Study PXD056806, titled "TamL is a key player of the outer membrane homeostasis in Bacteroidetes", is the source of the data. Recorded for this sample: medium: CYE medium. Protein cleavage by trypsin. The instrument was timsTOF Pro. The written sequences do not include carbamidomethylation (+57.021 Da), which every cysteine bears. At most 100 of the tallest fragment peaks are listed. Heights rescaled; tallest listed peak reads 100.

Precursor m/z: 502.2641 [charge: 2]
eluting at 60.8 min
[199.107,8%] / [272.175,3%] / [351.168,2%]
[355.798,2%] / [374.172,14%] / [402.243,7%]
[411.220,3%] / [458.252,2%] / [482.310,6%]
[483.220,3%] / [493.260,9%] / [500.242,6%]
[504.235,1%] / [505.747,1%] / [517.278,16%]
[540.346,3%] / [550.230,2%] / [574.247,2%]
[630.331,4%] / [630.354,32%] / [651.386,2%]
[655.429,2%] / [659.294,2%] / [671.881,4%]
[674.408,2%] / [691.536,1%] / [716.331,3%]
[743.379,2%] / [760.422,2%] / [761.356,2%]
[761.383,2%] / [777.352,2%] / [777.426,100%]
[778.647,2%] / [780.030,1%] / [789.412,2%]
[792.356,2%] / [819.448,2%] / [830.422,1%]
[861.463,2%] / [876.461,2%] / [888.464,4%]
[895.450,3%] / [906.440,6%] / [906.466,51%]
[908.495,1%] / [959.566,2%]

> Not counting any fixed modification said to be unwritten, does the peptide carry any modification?
No modification to report.

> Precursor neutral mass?
Taking the proton mass 1.00728 off the m/z and then multiplying by 2 gives 1002.514 Da.

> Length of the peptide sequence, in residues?
It has 8 residues.

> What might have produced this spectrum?
PEFIDNIR 99%

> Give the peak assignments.
777.426 -> y6 | 906.466 -> y7 | 630.354 -> y5 | 517.278 -> y4 | 374.172 -> b3 | 493.260 -> p-H2O 2+ | 199.107 -> a2 | 402.243 -> y3 | 500.242 -> y4-NH3 | 888.464 -> y7-H2O | 716.331 -> b6

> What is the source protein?
16S rRNA (Cytosine967-C5)-methyltransferase (SAMN05444388_102336, A0A1M5J1I5), residues 322 to 329 (shared; other genes: 1).

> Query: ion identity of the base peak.
The peak at m/z 777.426 belongs to y6, i.e. the last 6 residues (FIDNIR), charge 1+.

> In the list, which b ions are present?
b3 and b6.

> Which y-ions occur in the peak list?
y3, y4, y5, y6 and y7.